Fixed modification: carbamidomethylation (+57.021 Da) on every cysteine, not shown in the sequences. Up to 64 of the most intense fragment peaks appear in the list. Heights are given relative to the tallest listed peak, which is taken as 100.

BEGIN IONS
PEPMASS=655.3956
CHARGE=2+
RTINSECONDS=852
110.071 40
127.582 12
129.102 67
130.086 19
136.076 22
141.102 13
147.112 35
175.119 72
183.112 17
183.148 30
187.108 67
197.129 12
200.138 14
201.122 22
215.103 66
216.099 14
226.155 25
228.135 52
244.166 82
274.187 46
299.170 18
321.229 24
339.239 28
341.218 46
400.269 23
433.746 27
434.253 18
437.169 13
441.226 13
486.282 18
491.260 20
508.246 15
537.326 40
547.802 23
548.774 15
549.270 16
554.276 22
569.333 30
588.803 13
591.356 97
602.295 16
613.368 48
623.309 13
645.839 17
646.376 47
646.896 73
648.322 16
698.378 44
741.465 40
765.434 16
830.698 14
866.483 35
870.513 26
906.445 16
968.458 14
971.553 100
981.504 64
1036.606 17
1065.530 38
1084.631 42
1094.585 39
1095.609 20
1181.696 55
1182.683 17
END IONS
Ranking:
- KPITEKPLEVR	99%
Modifications: none | Chemical formula: C59H104N16O17 | Error: +0.1 ppm | Matched intensity: 32% | Bonds covered: 8 of 10 | Protein's organism: Vibrio cholerae
Identified fragments:
m/z 971.553: y8
m/z 591.356: y10^2
m/z 175.119: y1
m/z 1181.696: y10
m/z 613.368: y5
m/z 274.187: y2
m/z 1084.631: y9
m/z 741.465: y6
m/z 569.333: b5
m/z 339.239: b3
m/z 870.513: y7
m/z 226.155: b2
m/z 321.229: b3-H2O
m/z 486.282: y8^2
m/z 1036.606: b9

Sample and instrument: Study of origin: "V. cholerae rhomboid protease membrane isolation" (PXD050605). Taxonomy: Vibrio cholerae O1 biovar El Tor str. N16961. Sample conditions: strain: N16961; material: membrane fraction; fraction: gel band 10. Digestion enzyme: trypsin. Run on Orbitrap Fusion Lumos.